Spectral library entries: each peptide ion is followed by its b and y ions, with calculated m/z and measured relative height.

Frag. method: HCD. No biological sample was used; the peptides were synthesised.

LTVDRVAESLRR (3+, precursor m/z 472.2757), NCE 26
-----
(175.119,709) = y1
(215.139,330) = b2
(222.656,40) = y3++
(266.172,999) = y4++
(330.693,280) = y5++
(378.224,60) = b7++
(415.746,80) = y7++
(444.304,40) = y3
(493.796,330) = y8++
(531.336,60) = y4
(542.803,180) = b10++
(551.310,220) = y9++
(600.844,749) = y10++
(620.854,539) = b11++
(651.368,909) = y11++
(660.379,200) = y5
(755.441,60) = b7
(884.484,300) = b8
-----

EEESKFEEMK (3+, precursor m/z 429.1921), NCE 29
-----
(147.113,719) = y1
(259.092,100) = b2
(278.153,789) = y2
(342.157,50) = y5++
(406.205,270) = y6++
(407.196,180) = y3
(449.721,649) = y7++
(514.242,180) = y8++
(536.238,400) = y4
(578.763,60) = y9++
(683.307,999) = y5
(750.330,20) = b6
(811.402,60) = y6
(898.434,60) = y7
-----

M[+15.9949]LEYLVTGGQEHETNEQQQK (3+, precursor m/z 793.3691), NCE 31
-----
(147.113,120) = y1
(261.127,999) = b2
(275.171,160) = y2
(390.169,939) = b3
(403.230,100) = y3
(531.289,140) = y4
(553.233,190) = b4
(571.265,110) = y9++
(635.787,30) = y10++
(660.331,70) = y5
(666.317,80) = b5
(699.816,30) = y11++
(728.327,100) = y12++
(756.837,370) = y13++
(765.385,40) = b6
(774.374,130) = y6
(807.361,869) = y14++
(856.895,649) = y15++
(875.422,230) = y7
(913.437,410) = y16++
(923.454,30) = b8
(994.969,390) = y17++
(1004.464,200) = y8
(1059.490,280) = y18++
(1116.032,30) = y19++
(1141.523,220) = y9
(1270.566,110) = y10
(1455.646,40) = y12
(1512.667,110) = y13
(1613.715,140) = y14
(1712.783,20) = y15
-----

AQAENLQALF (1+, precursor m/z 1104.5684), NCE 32
-----
(166.086,60) = y1
(200.103,639) = b2
(271.140,370) = b3
(279.170,60) = y2
(400.183,160) = b4
(478.266,70) = y4
(514.226,190) = b5
(627.310,999) = b6
(755.368,200) = b7
(826.405,290) = b8
(939.489,50) = b9
-----

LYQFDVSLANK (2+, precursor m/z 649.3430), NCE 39
-----
(147.113,280) = y1
(261.156,999) = y2
(277.155,410) = b2
(332.193,929) = y3
(405.213,160) = b3
(445.277,410) = y4
(532.309,829) = y5
(552.282,10) = b4
(631.377,340) = y6
(746.404,310) = y7
(893.473,310) = y8
(1021.531,80) = y9
(1184.595,20) = y10
-----

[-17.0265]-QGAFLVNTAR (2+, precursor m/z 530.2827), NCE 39
-----
(175.119,280) = y1
(240.098,20) = b3
(246.156,90) = y2
(347.204,90) = y3
(387.166,300) = b4
(461.247,589) = y4
(500.250,40) = b5
(560.315,999) = y5
(673.399,470) = y6
(820.468,50) = y7
-----

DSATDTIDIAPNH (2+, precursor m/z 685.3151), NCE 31
-----
(156.077,230) = y1
(203.066,150) = b2
(270.120,130) = y2
(274.103,100) = b3
(367.172,999) = y3
(375.151,130) = b4
(438.210,539) = y4
(490.178,30) = b5
(551.294,140) = y5
(591.226,70) = b6
(666.321,360) = y6
(704.310,30) = b7
(779.405,180) = y7
(819.337,20) = b8
(880.452,160) = y8
(995.479,180) = y9
(1096.527,130) = y10
(1167.564,20) = y11
-----

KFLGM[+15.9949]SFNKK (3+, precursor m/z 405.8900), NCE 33
-----
(147.113,999) = y1
(268.663,167) = y4++
(275.208,500) = y2
(276.171,125) = b2
(312.179,125) = y5++
(385.697,83) = y6++
(389.255,874) = b3
(414.208,250) = y7++
(446.276,874) = b4
(470.750,250) = y8++
(536.319,541) = y4
(544.284,125) = y9++
(593.312,42) = b5
(623.351,750) = y5
(680.344,83) = b6
(770.387,83) = y6
(827.412,500) = b7
(940.492,83) = y8
-----

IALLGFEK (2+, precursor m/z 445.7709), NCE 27
-----
(147.113,20) = y1
(185.128,500) = b2
(276.155,30) = y2
(298.213,170) = b3
(353.710,60) = y6++
(411.297,20) = b4
(423.224,30) = y3
(480.245,350) = y4
(593.329,390) = y5
(706.413,999) = y6
(777.451,669) = y7
-----

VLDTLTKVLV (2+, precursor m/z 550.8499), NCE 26
-----
(118.086,220) = y1
(213.160,759) = b2
(231.170,290) = y2
(328.187,240) = b3
(330.239,10) = y3
(386.234,50) = b7++
(387.260,10) = y7++
(429.234,170) = b4
(435.768,160) = b8++
(458.334,110) = y4
(492.310,120) = b9++
(501.316,40) = y9++
(542.318,130) = b5
(559.381,400) = y5
(643.366,60) = b6
(672.465,190) = y6
(771.461,450) = b7
(773.513,250) = y7
(870.529,809) = b8
(888.540,999) = y8
(983.614,280) = b9
(1001.624,140) = y9
-----

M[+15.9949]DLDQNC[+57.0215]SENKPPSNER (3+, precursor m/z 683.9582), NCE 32
-----
(175.119,50) = y1
(263.070,240) = b2
(304.162,10) = y2
(350.175,170) = y6++
(376.154,140) = b3
(414.222,20) = y7++
(418.204,20) = y3
(471.244,20) = y8++
(491.181,50) = b4
(505.237,40) = y4
(579.281,30) = y10++
(602.289,200) = y5
(619.239,10) = b5
(659.296,60) = y11++
(699.342,999) = y6
(716.318,110) = y12++
(733.282,20) = b6
(780.347,100) = y13++
(827.437,50) = y7
(837.860,270) = y14++
(894.402,80) = y15++
(941.480,60) = y8
(951.916,60) = y16++
(1070.522,20) = y9
(1157.555,40) = y10
(1317.585,20) = y11
-----

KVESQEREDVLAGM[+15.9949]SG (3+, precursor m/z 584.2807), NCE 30
-----
(163.071,529) = y2
(228.171,30) = b2
(310.107,50) = y3
(357.213,20) = b3
(367.128,30) = y4
(438.165,30) = y5
(551.262,300) = b9++
(600.796,430) = b10++
(657.338,559) = b11++
(692.857,340) = b12++
(721.368,999) = b13++
(794.885,260) = b14++
(1101.517,10) = b9
(1200.585,10) = b10
(1313.670,10) = b11
-----

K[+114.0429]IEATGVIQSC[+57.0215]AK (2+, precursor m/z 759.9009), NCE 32
-----
(147.113,130) = y1
(218.150,110) = y2
(356.229,200) = b2
(378.181,90) = y3
(465.213,320) = y4
(485.272,230) = b3
(593.271,260) = y5
(706.355,280) = y6
(714.378,70) = b6
(805.424,70) = y7
(813.446,90) = b7
(862.445,320) = y8
(963.493,440) = y9
(1034.530,500) = y10
(1163.573,999) = y11
(1276.657,140) = y12
-----